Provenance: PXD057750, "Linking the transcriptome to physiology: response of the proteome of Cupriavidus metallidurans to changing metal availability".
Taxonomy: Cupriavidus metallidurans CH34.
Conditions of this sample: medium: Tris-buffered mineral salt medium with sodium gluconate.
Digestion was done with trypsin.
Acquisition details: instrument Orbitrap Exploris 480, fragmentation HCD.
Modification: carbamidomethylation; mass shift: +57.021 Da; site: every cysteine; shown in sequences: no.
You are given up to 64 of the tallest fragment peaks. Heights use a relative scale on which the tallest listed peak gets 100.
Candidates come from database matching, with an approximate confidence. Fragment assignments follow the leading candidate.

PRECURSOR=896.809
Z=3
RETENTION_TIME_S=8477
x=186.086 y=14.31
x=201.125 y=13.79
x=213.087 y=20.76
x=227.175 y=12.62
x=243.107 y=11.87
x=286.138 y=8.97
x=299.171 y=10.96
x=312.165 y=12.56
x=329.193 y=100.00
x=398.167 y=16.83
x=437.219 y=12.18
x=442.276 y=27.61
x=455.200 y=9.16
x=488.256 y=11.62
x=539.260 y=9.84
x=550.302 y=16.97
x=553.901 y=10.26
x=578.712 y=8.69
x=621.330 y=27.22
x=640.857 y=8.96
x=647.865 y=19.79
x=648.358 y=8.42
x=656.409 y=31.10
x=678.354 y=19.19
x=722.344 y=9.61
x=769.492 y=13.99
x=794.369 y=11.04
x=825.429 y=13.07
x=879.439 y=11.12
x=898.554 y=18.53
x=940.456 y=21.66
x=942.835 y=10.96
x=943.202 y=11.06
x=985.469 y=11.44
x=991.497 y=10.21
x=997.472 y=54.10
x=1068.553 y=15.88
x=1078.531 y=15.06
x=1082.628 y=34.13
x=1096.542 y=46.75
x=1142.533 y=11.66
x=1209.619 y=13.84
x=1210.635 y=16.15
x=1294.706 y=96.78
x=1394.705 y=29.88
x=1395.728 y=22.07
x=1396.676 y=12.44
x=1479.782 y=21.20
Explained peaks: y3 (329.193); y4 (442.276); y6 (656.409); y7 (769.492); y11 (1082.628); y13 (1294.706); y13(2+) (647.865); y15 (1479.782); b4 (437.219); b5 (550.302); b6 (621.330); b7 (678.354); b8 (825.429); b9 (940.456); b10 (997.472); b11 (1096.542); b12 (1209.619); b14 (1394.705); y3-NH3 (312.165); b11-H2O (1078.531); a11 (1068.553); internal-GQ (186.086); internal-PD (213.087); internal-IL (227.175); internal-GQG (243.107); internal-LGQ (299.171); internal-GQPD (398.167)
Peptide: HADILAGFDGVLGQPDGQGAITLLPGR [secure]
PTMs: none; Formula: C119H190N34O37; Monoisotopic mass: 2687.4031 Da; Intensity explained: 75%; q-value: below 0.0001; Taxon: Cupriavidus metallidurans; Neutral mass: 2687.405 Da; Residues the ladder does not order: H1-I4, G13-Q14, P15-D16, G17-A20, T22-L23, P25-R27